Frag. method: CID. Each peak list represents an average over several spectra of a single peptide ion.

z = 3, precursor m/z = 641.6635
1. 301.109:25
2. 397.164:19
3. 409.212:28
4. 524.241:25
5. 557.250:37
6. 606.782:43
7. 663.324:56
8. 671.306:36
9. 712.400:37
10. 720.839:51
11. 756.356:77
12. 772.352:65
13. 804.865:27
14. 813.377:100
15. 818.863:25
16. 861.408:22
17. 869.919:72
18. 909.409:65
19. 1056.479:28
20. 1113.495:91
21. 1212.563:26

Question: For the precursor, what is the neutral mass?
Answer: That works out to 1921.969 Da: (m/z − 1.00728) × 3.

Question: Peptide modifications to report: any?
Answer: Nope.

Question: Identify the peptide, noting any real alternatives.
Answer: ALLNADLVGFHTFDYAR
Certainty: 99%

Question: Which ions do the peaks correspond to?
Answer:
internal NAD: 301.109
y3: 409.212
y4: 524.241
y9++: 557.250
y10++: 606.782
y11++: 663.324
y5: 671.306
y12++: 720.839
y13++: 756.356
y6: 772.352
y14-NH3++: 804.865
y14++: 813.377
y15-NH3++: 861.408
y15++: 869.919
y7: 909.409
y8: 1056.479
y9: 1113.495
y10: 1212.563

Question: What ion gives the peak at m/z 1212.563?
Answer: For m/z 1212.563, the assignment is y10: the last 10 residues (VGFHTFDYAR), charge 1+.

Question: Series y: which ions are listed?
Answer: y3, y4, y5, y6, y7, y8, y9, y10, y11, y12, y13, y14 and y15.

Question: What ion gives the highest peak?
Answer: Peak at m/z 813.377, assigned y14++: the last 14 residues (NADLVGFHTFDYAR), charge 2+.